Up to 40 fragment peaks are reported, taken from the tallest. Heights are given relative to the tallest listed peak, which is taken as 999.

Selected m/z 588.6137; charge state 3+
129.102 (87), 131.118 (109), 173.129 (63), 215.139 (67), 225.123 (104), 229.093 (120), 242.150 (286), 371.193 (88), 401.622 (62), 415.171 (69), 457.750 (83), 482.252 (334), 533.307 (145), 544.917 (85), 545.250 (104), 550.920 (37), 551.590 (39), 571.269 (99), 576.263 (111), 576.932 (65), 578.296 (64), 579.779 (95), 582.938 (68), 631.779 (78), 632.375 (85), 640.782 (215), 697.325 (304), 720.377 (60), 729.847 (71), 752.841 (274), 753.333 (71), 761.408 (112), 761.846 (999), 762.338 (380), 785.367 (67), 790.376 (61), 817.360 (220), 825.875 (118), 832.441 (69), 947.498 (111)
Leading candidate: IQEIEYM(ox)ENHINSK
Reliability: very likely
Precursor error: -0.2 ppm
Share of listed intensity explained: 55%
Bond coverage: 5 of 13
Species: Homo sapiens
Stretches of unproven order: Y6-K14
What each peak is:
| m/z | ion |
|---|---|
| 761.846 | y12++ |
| 697.325 | y11++ |
| 242.150 | b2+ |
| 752.841 | y12-H2O++ |
| 817.360 | y13-NH3++ |
| 640.782 | y10++ |
| 825.875 | y13++ |
| 576.263 | y9++ |
| 225.123 | b2-NH3+ |
| 371.193 | b3+ |
| 129.102 | y1-H2O+ |
| 631.779 | y10-H2O++ |
| 729.847 | y12-CH4SO++ |
| 753.333 | y12-NH3++ |
| 582.938 | p-NH3+++ |
| 550.920 | y13+++ |

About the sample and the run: In terms of species, the sample is from Homo sapiens. The enzyme used for digestion was trypsin. The method of fragmentation was HCD.